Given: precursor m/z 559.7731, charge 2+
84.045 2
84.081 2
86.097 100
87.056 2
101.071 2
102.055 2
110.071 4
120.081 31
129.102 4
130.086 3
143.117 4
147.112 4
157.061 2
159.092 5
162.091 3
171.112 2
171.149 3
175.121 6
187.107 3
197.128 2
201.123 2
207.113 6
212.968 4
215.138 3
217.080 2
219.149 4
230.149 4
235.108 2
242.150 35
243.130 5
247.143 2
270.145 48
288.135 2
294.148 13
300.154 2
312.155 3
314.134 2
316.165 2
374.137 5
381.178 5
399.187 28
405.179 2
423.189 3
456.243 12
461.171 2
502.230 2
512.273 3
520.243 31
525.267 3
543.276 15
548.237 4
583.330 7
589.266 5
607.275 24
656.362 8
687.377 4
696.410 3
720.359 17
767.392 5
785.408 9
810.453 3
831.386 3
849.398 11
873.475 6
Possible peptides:
- [Formyl]-AGLELSPEM[Oxidation]K	good, 90%
Modified residues: formylation on the N-terminus and oxidation on M9
Chemical formula: C47H79N11O18S
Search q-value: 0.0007
Taxon: Bos taurus
Stretches of unproven order: A1-G2
Identified fragments:
imm L/I 86.097
b(3) 270.145
a(3) 242.150
y(4) 520.243
b(4) 399.187
y(5) 607.275
y(6) 720.359
y(5)-CH4SO 543.276
y(2) 294.148
y(4)-CH4SO 456.243
y(7) 849.398
y(7)-CH4SO 785.408
y(6)-CH4SO 656.362
int PEM[Oxidation] 374.137
b(4)-H2O 381.178
y(5)-H2O 589.266
int GL-CO 143.117
y(1)-H2O 129.102
y(2)-CH4SO 230.149
y(1) 147.112
y(7)-H2O 831.386
y(1)-NH3 130.086
y(3) 423.189
b(5) 512.273
y(3)-H2O 405.179
int GL 171.112
int SPEM[Oxidation] 461.171
imm K-NH3 84.081
b(2) 157.061
int LS 201.123
int GLE 300.154
imm E 102.055
imm E-H2O 84.045
int SPE 314.134
y(4)-H2O 502.230

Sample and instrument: The sample was sourced from Bos taurus. Experimental condition: strain: German Holstein; material: kidney cortex and medulla; medium: total mixed ration, 15% crude protein. The sample was digested using trypsin. The instrument used was Q Exactive HF.